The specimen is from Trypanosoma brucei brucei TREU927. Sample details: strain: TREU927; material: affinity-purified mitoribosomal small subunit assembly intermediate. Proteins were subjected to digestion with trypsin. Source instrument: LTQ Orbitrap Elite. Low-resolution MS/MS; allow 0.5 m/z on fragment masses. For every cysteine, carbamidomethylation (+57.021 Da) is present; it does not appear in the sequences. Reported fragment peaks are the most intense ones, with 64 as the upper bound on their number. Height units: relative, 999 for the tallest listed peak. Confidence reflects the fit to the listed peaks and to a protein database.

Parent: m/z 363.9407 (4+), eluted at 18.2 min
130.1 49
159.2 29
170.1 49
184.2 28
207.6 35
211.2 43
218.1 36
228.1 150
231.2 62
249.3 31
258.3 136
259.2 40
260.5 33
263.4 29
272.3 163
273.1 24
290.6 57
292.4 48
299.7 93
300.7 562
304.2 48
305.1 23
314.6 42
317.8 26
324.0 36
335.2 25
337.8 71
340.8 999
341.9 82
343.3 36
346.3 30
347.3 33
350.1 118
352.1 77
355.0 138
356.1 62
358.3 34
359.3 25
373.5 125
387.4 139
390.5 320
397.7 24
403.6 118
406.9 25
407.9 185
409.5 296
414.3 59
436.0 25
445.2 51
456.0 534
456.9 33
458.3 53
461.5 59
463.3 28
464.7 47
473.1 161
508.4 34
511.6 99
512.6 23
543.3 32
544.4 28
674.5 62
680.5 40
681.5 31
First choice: ARWEMVPHVEAK (0.99)
Modifications: none | Elemental formula: C65H101N19O17S | Share of listed intensity explained: 47% | Bonds covered: 6 of 11 | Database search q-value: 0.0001 | Residues the ladder does not order: A1-R2, P7-E10, A11-K12
Peak labels:
130.1 49 ?
159.2 29 imm W
170.1 49 ?
184.2 28 ?
207.6 35 ?
211.2 43 ?
218.1 36 y2
228.1 150 b2
231.2 62 ?
249.3 31 ?
258.3 136 ?
259.2 40 ?
260.5 33 ?
263.4 29 ?
272.3 163 b4++
273.1 24 ?
290.6 57 ?
292.4 48 ?
299.7 93 ?
300.7 562 ?
304.2 48 ?
305.1 23 ?
314.6 42 ?
317.8 26 ?
324.0 36 ?
335.2 25 ?
337.8 71 ?
340.8 999 y6++
341.9 82 ?
343.3 36 ?
346.3 30 ?
347.3 33 ?
350.1 118 ?
352.1 77 ?
355.0 138 ?
356.1 62 ?
358.3 34 ?
359.3 25 ?
373.5 125 ?
387.4 139 b6++
390.5 320 y7++
397.7 24 ?
403.6 118 ?
406.9 25 ?
407.9 185 ?
409.5 296 y10+++
414.3 59 b3
436.0 25 ?
445.2 51 ?
456.0 534 y8++
456.9 33 ?
458.3 53 ?
461.5 59 ?
463.3 28 ?
464.7 47 ?
473.1 161 ?
508.4 34 ?
511.6 99 y9-H2O++
512.6 23 ?
543.3 32 b4
544.4 28 ?
674.5 62 b5
680.5 40 y6
681.5 31 ?